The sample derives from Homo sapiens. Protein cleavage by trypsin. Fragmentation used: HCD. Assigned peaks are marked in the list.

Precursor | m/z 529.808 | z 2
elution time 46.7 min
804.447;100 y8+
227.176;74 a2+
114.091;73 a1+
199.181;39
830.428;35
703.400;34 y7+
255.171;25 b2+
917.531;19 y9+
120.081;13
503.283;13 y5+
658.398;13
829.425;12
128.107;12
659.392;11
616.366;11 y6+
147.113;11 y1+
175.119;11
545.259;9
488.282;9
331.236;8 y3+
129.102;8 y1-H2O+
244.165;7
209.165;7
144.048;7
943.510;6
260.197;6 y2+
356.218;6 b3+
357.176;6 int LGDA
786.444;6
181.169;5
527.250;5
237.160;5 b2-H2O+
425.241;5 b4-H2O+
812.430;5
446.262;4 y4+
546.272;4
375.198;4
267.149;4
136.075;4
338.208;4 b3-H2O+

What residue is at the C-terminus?
Lysine, symbol K.

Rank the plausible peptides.
[Acetyl]-VLTSLGDAIK (99%)

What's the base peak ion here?
The m/z 804.447 peak is y8+, meaning the last 8 residues (TSLGDAIK), charge 1+.